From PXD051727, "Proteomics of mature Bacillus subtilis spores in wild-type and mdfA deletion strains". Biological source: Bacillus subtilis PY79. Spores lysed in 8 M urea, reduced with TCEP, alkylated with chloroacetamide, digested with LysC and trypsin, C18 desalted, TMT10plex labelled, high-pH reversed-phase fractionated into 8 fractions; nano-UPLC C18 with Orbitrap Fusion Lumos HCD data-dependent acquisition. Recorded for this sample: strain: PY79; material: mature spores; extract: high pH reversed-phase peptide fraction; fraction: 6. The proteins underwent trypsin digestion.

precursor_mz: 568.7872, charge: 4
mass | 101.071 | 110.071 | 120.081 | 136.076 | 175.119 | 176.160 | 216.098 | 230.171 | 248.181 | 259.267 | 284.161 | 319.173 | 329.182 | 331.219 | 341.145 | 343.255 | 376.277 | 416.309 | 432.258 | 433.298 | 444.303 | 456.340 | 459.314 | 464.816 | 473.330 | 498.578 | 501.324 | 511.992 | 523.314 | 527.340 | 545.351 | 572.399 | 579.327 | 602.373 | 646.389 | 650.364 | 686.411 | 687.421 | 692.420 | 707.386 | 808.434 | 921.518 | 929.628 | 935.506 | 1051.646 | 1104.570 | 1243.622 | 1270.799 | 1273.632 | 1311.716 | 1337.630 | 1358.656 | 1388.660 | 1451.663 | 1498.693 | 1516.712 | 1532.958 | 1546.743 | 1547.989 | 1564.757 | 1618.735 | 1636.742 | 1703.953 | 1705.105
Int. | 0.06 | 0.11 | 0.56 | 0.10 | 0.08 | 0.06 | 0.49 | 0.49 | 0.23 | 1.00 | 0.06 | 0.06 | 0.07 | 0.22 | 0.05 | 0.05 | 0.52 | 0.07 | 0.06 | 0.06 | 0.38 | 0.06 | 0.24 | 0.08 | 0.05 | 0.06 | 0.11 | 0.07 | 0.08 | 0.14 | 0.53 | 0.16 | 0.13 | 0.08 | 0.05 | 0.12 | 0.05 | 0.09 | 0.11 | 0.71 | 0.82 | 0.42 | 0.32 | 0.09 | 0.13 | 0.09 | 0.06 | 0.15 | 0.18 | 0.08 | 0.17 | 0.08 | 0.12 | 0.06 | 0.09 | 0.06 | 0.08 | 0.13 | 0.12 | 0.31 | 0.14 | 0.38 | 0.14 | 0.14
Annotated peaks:
376.277 → y1 +K(tmt)
523.314 → y2 +M(ox)
1337.630 → y9
331.219 → b1 +(tmt)-T
444.303 → b2 +I
545.351 → b3 +T
692.420 → b4 +F
935.506 → b6 +QD
1636.742 → b12
459.314 → y2-CH4SO
572.399 → y3-CH4SO
1273.632 → y9-CH4SO
1388.660 → y10-CH4SO
1516.712 → y11-CH4SO
527.340 → b3-H2O
1618.735 → b12-H2O
416.309 → a2
101.071 → Imm-Q
120.081 → Imm-F
230.171 → intact tag
Putative IDs:
  (tmt)-TITFQDFNLSSDLM(ox)K(tmt) with a calcium ion in place of two protons (+37.947 Da) (unlocalised) [highly likely, 90%]
Protein match: DEAD-box ATP-dependent RNA helicase CshA (cshA, P96614) | Protein positions: 2-16 | Measured neutral mass: 2271.120 Da